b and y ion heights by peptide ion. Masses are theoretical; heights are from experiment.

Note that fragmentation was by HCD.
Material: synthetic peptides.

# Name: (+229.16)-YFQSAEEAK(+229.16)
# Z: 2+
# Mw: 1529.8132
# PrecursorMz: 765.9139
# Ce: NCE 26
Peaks
mass=376.276; h=45; label=y1
mass=393.234; h=100; label=b1
mass=447.313; h=73; label=y2
mass=540.302; h=54; label=b2
mass=576.355; h=39; label=y3
mass=668.361; h=58; label=b3
mass=705.398; h=30; label=y4
mass=755.393; h=30; label=b4
mass=776.435; h=33; label=y5
mass=826.430; h=27; label=b5
mass=863.467; h=74; label=y6
mass=955.472; h=43; label=b6
mass=991.526; h=51; label=y7
mass=1084.515; h=58; label=b7
mass=1138.594; h=90; label=y8
mass=1155.552; h=30; label=b8

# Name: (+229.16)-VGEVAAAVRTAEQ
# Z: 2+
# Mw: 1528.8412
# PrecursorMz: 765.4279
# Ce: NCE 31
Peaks
mass=147.076; h=13; label=y1
mass=276.119; h=5; label=y2
mass=329.239; h=51; label=b1
mass=347.156; h=2; label=y3
mass=386.260; h=11; label=b2
mass=448.204; h=3; label=y4
mass=515.303; h=44; label=b3
mass=541.830; h=23; label=b9^2
mass=592.353; h=9; label=b10^2
mass=604.305; h=6; label=y5
mass=614.371; h=24; label=b4
mass=627.872; h=10; label=b11^2
mass=685.408; h=21; label=b5
mass=692.393; h=100; label=b12^2
mass=703.373; h=5; label=y6
mass=774.410; h=11; label=y7
mass=827.482; h=24; label=b7
mass=845.448; h=15; label=y8
mass=916.485; h=20; label=y9
mass=926.551; h=11; label=b8
mass=1015.553; h=21; label=y10
mass=1144.596; h=6; label=y11
mass=1201.617; h=43; label=y12

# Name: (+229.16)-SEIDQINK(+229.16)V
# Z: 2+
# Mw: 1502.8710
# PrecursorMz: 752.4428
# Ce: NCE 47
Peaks
mass=317.202; h=41; label=b1
mass=446.245; h=82; label=b2
mass=475.344; h=15; label=y2
mass=559.329; h=17; label=b3
mass=589.387; h=19; label=y3
mass=674.356; h=100; label=b4
mass=702.471; h=7; label=y4
mass=802.414; h=38; label=b5
mass=830.530; h=5; label=y5
mass=915.498; h=5; label=b6
mass=945.557; h=3; label=y6
mass=1029.541; h=4; label=b7

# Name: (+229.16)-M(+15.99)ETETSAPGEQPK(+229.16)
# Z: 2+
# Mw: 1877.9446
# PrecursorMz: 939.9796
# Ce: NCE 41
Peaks
mass=376.276; h=17; label=y1
mass=377.206; h=4; label=b1
mass=473.328; h=100; label=y2
mass=506.248; h=3; label=b2
mass=601.387; h=8; label=y3
mass=607.296; h=2; label=b3
mass=736.339; h=3; label=b4
mass=787.451; h=4; label=y5
mass=837.386; h=2; label=b5
mass=884.504; h=36; label=y6
mass=924.418; h=3; label=b6
mass=955.541; h=6; label=y7
mass=995.455; h=2; label=b7
mass=1042.573; h=4; label=y8
mass=1143.621; h=2; label=y9
mass=1272.663; h=2; label=y10

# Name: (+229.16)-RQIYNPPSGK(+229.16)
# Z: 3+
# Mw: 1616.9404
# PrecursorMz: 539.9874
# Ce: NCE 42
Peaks
mass=193.639; h=5; label=b1^2
mass=257.669; h=16; label=b2^2
mass=309.195; h=31; label=y4^2
mass=314.211; h=9; label=b3^2
mass=357.721; h=37; label=y5^2
mass=376.276; h=14; label=y1
mass=386.271; h=12; label=b1
mass=395.742; h=18; label=b4^2
mass=433.297; h=28; label=y2
mass=452.764; h=55; label=b5^2
mass=501.290; h=18; label=b6^2
mass=514.330; h=6; label=b2
mass=520.329; h=58; label=y3
mass=617.382; h=100; label=y4
mass=627.414; h=8; label=b3
mass=714.435; h=43; label=y5
mass=790.477; h=12; label=b4
mass=828.478; h=2; label=y6
mass=904.520; h=38; label=b5

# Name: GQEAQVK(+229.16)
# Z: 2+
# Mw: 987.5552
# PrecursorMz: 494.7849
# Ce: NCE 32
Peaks
mass=186.087; h=64; label=b2
mass=315.130; h=28; label=b3
mass=376.276; h=100; label=y1
mass=386.167; h=9; label=b4
mass=475.344; h=80; label=y2
mass=514.226; h=4; label=b5
mass=603.403; h=60; label=y3
mass=674.440; h=53; label=y4
mass=803.482; h=29; label=y5

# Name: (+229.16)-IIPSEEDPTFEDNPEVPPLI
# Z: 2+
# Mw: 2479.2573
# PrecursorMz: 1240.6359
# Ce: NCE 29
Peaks
mass=342.239; h=6; label=y3
mass=439.292; h=100; label=y4
mass=456.338; h=4; label=b2
mass=764.455; h=1; label=y7
mass=769.466; h=1; label=b5
mass=898.508; h=1; label=b6
mass=1013.535; h=9; label=b7
mass=1211.636; h=1; label=b9
mass=1358.704; h=2; label=b10
mass=1487.747; h=1; label=b11
mass=1602.774; h=2; label=b12
mass=1716.817; h=2; label=b13

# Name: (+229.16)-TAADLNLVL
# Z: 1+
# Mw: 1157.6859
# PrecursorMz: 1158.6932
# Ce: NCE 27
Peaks
mass=331.218; h=7; label=b1
mass=402.255; h=8; label=b2
mass=473.292; h=14; label=b3
mass=588.319; h=57; label=b4
mass=701.403; h=30; label=b5
mass=815.446; h=50; label=b6
mass=928.530; h=89; label=b7
mass=1027.599; h=100; label=b8

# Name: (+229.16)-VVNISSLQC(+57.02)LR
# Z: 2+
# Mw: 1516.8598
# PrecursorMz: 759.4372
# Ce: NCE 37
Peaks
mass=175.119; h=51; label=y1
mass=288.203; h=9; label=y2
mass=329.239; h=100; label=b1
mass=345.192; h=3; label=y5^2
mass=428.307; h=45; label=b2
mass=448.234; h=7; label=y3
mass=542.350; h=58; label=b3
mass=576.292; h=8; label=y4
mass=655.434; h=29; label=b4
mass=689.376; h=7; label=y5
mass=742.466; h=21; label=b5
mass=776.408; h=16; label=y6
mass=829.498; h=35; label=b6
mass=863.440; h=43; label=y7
mass=942.582; h=18; label=b7
mass=976.524; h=24; label=y8
mass=1070.641; h=18; label=b8
mass=1090.567; h=56; label=y9
mass=1189.636; h=96; label=y10
mass=1230.671; h=6; label=b9

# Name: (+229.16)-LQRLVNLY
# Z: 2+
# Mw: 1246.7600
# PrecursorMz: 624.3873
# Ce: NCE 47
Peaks
mass=182.081; h=28; label=y1
mass=295.165; h=10; label=y2
mass=343.254; h=100; label=b1
mass=370.753; h=15; label=b4^2
mass=420.287; h=13; label=b5^2
mass=453.264; h=16; label=y7^2
mass=471.313; h=79; label=b2
mass=477.308; h=28; label=b6^2
mass=627.414; h=16; label=b3
mass=740.498; h=7; label=b4
mass=777.462; h=7; label=y6
mass=839.566; h=9; label=b5
mass=905.520; h=10; label=y7
mass=953.609; h=15; label=b6

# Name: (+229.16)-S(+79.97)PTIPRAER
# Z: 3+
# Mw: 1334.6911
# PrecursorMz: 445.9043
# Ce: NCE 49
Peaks
mass=175.119; h=100; label=y1
mass=266.154; h=2; label=y4^2
mass=304.162; h=7; label=y2
mass=314.680; h=26; label=y5^2
mass=371.222; h=8; label=y6^2
mass=375.199; h=30; label=y3
mass=397.169; h=21; label=b1
mass=421.746; h=5; label=y7^2
mass=470.272; h=20; label=y8^2
mass=481.257; h=1; label=b6^2
mass=628.353; h=10; label=y5
mass=842.484; h=1; label=y7

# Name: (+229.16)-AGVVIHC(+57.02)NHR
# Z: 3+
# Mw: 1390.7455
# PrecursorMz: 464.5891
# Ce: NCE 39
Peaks
mass=175.119; h=31; label=y1
mass=301.207; h=6; label=b1
mass=312.178; h=5; label=y2
mass=358.229; h=24; label=b2
mass=362.159; h=20; label=y5^2
mass=418.701; h=4; label=y6^2
mass=426.221; h=12; label=y3
mass=457.297; h=100; label=b3
mass=556.366; h=86; label=b4
mass=586.251; h=47; label=y4
mass=669.450; h=24; label=b5
mass=723.310; h=37; label=y5
mass=836.394; h=10; label=y6
mass=935.463; h=4; label=y7

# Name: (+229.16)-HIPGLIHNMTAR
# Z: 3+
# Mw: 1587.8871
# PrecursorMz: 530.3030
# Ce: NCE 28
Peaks
mass=175.119; h=10; label=y1
mass=246.156; h=2; label=y2
mass=317.697; h=27; label=b4^2
mass=347.204; h=6; label=y3
mass=365.177; h=100; label=y6^2
mass=367.229; h=25; label=b1
mass=374.239; h=45; label=b5^2
mass=421.719; h=25; label=y7^2
mass=430.781; h=12; label=b6^2
mass=478.244; h=22; label=y4
mass=480.313; h=65; label=b2
mass=499.311; h=26; label=b7^2
mass=506.771; h=2; label=y9^2
mass=555.298; h=33; label=y10^2
mass=556.332; h=23; label=b8^2
mass=592.287; h=77; label=y5
mass=611.840; h=5; label=y11^2
mass=621.853; h=5; label=b9^2
mass=634.387; h=15; label=b4
mass=729.346; h=74; label=y6
mass=747.471; h=55; label=b5
mass=842.430; h=13; label=y7
mass=860.556; h=42; label=b6
mass=1109.588; h=10; label=y10